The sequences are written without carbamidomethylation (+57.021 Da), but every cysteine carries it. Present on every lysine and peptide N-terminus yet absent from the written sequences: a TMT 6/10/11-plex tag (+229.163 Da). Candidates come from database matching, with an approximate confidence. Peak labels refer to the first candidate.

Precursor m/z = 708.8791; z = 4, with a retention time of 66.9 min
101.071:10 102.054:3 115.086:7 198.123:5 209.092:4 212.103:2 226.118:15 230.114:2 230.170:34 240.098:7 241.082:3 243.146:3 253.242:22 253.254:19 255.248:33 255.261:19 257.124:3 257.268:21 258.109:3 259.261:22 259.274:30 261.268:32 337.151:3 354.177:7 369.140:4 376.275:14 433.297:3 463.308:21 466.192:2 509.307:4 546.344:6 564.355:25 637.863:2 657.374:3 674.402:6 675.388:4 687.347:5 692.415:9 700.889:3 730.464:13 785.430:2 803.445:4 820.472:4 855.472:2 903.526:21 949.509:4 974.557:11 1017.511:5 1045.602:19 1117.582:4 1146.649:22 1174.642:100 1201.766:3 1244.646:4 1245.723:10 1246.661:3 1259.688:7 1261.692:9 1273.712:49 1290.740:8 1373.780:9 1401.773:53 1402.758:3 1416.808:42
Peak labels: 376.275 = y1 | 463.308 = y2 | 564.355 = y3 | 692.415 = y4 | 820.472 = y5 | 949.509 = y6 | 903.526 = b4 | 974.557 = b5 | 1045.602 = b6 | 1174.642 = b7 | 1273.712 = b8 | 1401.773 = b9 | 546.344 = y3-H2O | 674.402 = y4-H2O | 675.388 = y4-NH3 | 803.445 = y5-NH3 | 1146.649 = a7 | 1245.723 = a8 | 1373.780 = a9 | 198.123 = int QP-CO | 212.103 = int QT-H2O | 226.118 = int QP | 230.114 = int QT | 240.098 = int QE-H2O | 257.124 = int QQ | 258.109 = int QE | 354.177 = int QPQ | 101.071 = Imm-Q | 102.054 = Imm-E | 230.170 = tag ion
Matches: {"SNKDAAEVQPQQEEQQTSK": "very strong, 99%"}
Mods: only the fixed ones
Formula: C110[13C]12H201N30[15N]3O43
Calculated monoisotopic mass: 2831.4870 Da
Precursor mass error: +0.1 ppm
Matched intensity: 58%
Protein: NIPSNAP domain-containing protein (MGAL_10B027166, A0A8B6F5N9)
Protein positions: 40-58
Taxon: Mytilus galloprovincialis
Measured neutral mass: 2831.487 Da
Order not shown by the fragments: S1-D4, P10-E13

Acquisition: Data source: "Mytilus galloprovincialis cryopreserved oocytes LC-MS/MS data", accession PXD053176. The biological material was derived from Mytilus galloprovincialis. Conditions of this sample: material: oocytes; multiplexed conditions: seawater control, DMSO 1.5 M, ethylene glycol 1.5 M, each cryoprotectant with flash freezing or monitored slow freezing; fraction: 3. The digestion used trypsin. Spectrometer: LTQ Orbitrap Elite.